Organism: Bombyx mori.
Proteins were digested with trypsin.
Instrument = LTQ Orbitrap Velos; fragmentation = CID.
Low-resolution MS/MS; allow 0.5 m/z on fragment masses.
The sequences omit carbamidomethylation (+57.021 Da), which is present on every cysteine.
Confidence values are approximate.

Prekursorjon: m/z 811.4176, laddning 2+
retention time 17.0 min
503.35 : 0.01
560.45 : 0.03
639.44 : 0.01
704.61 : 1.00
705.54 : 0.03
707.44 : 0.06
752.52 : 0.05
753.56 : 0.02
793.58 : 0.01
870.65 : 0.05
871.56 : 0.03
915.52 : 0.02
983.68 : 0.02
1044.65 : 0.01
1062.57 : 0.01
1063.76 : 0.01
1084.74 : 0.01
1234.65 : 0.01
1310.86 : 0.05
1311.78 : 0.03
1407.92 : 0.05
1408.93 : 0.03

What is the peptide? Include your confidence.
TLPPETLYFGDNVR
Certainty: 0.99

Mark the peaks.
y4 = 503.35, y5 = 560.45, b6 = 639.44, y12^2 = 704.61, y6 = 707.44, b7 = 752.52, b7 isotope = 753.56, y7 = 870.65, y7 isotope = 871.56, b8 = 915.52, y8 = 983.68, b9-H2O = 1044.65, b9 = 1062.57, b11 = 1234.65, y11 = 1310.86, y11 isotope = 1311.78, y12 = 1407.92, y12 isotope = 1408.93

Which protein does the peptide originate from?
Piwi-like protein Ago3 (AGO3, A9ZSZ2), residues 520 to 533; the same sequence is also encoded elsewhere (other genes: 2).

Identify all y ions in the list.
y4, y5, y6, y7, y8, y11 and y12.